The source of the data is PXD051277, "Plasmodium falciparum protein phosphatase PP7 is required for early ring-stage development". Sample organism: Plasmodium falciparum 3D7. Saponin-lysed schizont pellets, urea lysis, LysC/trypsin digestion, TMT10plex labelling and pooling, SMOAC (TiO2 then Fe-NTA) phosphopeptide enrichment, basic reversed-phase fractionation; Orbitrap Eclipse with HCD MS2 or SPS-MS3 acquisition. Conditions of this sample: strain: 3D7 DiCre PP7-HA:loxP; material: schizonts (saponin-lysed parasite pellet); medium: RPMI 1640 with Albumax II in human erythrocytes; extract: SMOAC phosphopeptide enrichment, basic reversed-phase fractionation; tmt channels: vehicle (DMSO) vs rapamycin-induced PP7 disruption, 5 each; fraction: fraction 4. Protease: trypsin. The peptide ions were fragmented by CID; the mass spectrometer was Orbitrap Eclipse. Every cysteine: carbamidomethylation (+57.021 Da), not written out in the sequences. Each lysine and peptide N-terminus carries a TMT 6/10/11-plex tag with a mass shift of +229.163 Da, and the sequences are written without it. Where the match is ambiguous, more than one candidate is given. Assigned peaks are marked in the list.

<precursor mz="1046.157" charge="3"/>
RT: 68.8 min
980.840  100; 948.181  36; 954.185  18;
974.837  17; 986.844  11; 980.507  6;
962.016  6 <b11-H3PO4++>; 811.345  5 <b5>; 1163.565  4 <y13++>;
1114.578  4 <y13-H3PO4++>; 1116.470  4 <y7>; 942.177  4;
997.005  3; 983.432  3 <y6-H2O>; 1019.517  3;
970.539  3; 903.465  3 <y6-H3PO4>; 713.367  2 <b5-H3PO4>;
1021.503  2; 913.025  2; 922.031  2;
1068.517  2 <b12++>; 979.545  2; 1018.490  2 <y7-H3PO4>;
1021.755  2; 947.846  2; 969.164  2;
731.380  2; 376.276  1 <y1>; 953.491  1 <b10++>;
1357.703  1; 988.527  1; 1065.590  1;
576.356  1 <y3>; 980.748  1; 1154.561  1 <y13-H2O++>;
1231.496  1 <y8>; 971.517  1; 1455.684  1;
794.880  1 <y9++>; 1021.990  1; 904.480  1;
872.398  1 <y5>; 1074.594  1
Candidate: S[Phospho]LGEDNKS[Phospho]VKDDES[Phospho]EAEK (likely)